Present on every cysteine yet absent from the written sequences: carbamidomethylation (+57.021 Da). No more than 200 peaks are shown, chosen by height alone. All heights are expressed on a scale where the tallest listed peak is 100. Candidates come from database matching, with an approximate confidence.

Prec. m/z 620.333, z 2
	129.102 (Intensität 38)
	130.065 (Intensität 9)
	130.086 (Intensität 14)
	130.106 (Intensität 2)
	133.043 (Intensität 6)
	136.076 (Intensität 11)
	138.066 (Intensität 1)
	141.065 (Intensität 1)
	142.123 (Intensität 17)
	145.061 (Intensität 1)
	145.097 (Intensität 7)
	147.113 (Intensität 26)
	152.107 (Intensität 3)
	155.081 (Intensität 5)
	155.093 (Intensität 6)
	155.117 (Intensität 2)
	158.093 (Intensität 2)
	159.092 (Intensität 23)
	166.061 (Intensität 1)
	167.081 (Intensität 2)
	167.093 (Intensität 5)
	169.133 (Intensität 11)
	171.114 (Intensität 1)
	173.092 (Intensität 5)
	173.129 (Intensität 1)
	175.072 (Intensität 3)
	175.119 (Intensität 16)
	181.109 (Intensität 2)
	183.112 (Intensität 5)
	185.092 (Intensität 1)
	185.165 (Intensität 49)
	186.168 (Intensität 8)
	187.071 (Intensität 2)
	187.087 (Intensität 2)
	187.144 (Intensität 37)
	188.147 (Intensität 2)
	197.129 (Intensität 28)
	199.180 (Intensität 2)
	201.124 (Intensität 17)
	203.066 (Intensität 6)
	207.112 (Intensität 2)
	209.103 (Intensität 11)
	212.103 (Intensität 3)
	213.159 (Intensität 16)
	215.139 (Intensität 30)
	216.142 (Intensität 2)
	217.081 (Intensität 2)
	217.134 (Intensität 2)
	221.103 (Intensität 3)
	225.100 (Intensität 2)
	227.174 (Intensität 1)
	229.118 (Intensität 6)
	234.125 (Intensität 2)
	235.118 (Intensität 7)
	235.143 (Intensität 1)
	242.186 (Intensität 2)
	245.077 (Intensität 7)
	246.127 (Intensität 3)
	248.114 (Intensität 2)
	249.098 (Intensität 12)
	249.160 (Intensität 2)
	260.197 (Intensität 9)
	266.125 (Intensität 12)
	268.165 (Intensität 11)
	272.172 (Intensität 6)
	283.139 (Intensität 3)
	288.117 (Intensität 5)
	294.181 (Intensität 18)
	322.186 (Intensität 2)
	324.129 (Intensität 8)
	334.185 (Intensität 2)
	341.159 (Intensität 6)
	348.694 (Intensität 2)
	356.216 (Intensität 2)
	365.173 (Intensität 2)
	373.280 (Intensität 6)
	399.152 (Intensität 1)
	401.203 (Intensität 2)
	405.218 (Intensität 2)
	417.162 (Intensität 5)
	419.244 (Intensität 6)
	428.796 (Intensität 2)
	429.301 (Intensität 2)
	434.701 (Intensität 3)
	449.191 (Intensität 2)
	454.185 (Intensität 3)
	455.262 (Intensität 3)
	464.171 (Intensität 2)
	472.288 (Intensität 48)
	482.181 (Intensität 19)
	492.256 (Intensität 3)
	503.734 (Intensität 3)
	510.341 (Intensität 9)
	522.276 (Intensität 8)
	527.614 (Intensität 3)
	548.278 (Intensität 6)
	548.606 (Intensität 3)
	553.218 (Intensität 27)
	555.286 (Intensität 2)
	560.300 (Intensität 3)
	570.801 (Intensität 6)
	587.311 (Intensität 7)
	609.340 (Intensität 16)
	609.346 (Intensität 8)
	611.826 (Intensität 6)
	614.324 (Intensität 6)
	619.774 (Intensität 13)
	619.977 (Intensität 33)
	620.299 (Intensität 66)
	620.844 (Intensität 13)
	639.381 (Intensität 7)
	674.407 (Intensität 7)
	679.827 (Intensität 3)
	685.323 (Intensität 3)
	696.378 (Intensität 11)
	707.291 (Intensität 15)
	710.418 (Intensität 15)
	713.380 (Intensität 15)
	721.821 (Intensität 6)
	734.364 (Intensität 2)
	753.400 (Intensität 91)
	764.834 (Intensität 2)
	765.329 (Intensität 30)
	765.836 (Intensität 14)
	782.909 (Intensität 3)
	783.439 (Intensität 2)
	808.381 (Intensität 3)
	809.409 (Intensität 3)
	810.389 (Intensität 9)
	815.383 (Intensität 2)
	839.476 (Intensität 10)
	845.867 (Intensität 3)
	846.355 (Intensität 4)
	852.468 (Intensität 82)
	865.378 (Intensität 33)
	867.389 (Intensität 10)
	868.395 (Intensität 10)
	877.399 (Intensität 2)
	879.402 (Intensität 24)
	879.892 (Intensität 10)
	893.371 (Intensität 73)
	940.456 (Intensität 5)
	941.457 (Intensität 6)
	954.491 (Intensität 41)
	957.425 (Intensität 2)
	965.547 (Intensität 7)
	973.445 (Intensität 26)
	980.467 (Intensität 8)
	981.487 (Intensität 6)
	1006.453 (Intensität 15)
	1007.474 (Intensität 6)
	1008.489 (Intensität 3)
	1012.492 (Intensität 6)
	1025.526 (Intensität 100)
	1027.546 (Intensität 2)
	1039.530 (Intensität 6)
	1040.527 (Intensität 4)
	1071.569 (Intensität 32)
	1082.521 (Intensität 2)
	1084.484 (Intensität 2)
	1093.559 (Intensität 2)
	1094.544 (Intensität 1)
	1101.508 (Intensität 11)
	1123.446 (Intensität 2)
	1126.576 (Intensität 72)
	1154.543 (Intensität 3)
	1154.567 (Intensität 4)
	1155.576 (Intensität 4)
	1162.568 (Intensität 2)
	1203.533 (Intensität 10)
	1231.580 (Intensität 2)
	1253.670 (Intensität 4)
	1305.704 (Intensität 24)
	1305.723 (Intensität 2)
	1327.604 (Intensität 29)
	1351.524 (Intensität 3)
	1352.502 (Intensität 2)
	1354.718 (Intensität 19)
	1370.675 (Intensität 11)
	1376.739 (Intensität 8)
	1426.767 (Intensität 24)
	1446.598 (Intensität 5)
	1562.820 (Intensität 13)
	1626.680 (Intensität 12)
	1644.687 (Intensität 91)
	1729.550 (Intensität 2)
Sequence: ITADEAEHLLK
Reliability: near certain
Mods: none | Monoisotopic mass: 1238.6507 Da | Share of listed intensity explained: 24% | Bonds covered: 10 of 10 | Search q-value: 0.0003 | Protein: Glycogen [starch] synthase (NEMVEDRAFT_v1g164483, A7RZD4) | Location: 251-261 | Organism: Nematostella vectensis
Assigned peaks: 129.102 y1-H2O; 130.086 y1-NH3; 130.106 y1-H2O iso1; 147.113 y1; 187.144 a2; 188.147 a2 iso1; 197.129 b2-H2O; 215.139 b2; 216.142 b2 iso1; 242.186 y2-H2O; 260.197 y2; 268.165 b3-H2O; 288.117 internal TAD; 373.280 y3; 401.203 b4; 417.162 internal TADE; 510.341 y4; 611.826 prec-NH3^2; 639.381 y5; 710.418 y6; 867.389 b8; 868.395 b8 iso1; 954.491 y8; 980.467 b9; 1025.526 y9; 1093.559 b10; 1126.576 y10

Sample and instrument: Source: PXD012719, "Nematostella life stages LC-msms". Species sampled: Nematostella vectensis. The proteins were cleaved with trypsin. The spectra were recorded on Q Exactive. Charge deconvolution was applied to those fragments whose charge was readable.